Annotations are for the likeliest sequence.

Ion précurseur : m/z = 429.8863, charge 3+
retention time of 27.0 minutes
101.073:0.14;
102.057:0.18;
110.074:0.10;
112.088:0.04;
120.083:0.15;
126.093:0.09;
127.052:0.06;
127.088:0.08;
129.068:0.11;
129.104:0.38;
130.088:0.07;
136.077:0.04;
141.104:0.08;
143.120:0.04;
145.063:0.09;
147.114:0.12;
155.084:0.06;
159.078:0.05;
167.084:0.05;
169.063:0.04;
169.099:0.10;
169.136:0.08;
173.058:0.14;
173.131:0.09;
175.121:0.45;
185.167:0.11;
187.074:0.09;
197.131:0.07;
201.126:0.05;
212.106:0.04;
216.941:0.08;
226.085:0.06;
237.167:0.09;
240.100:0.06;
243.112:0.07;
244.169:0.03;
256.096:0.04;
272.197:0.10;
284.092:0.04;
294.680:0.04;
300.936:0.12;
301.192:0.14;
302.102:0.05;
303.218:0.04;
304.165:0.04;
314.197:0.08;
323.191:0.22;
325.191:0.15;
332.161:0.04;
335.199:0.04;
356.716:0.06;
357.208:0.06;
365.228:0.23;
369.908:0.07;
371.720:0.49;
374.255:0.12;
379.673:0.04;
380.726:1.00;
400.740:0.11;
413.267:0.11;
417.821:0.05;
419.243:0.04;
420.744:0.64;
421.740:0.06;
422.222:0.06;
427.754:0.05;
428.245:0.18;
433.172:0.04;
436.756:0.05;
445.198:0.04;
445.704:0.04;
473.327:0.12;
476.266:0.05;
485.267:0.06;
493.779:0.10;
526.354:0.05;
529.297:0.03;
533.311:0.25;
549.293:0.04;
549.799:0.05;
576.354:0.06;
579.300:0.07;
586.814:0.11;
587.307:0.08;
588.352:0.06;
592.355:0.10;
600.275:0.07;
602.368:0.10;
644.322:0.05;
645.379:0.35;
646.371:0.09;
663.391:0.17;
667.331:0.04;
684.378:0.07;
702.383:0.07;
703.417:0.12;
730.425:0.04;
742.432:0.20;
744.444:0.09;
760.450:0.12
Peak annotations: {"101.07": "Imm-Q", "102.06": "Imm-E", "112.09": "Imm-R-NH3", "145.06": "a2", "173.06": "b2", "175.12": "y1", "237.17": "y4++", "284.09": "b3-H2O", "294.68": "y5++", "302.10": "b3", "303.22": "y2", "323.19": "y6++", "374.26": "y3", "427.75": "y8-H2O++", "428.25": "y8-NH3++", "436.76": "y8++", "473.33": "y4", "485.27": "y9-NH3++", "493.78": "y9++", "549.29": "y10-H2O++", "549.80": "y10-H2O++ isotope", "586.81": "y11++", "588.35": "y5", "644.32": "precursor++", "645.38": "y6", "744.44": "y7"}
Proposed peptide: N(+0.98)GENQVGDVAKR
Match probability: 0.98
Elemental formula: C51H86N18O21
Calculated mass: 1286.6215 Da
Precursor mass error: +12.1 ppm
Share of listed intensity explained: 27%

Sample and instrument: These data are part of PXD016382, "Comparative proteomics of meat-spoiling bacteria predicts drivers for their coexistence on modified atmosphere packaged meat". Proteins were subjected to digestion with trypsin. Mass spectrometer: Q Exactive HF-X. Fragmentation method: HCD.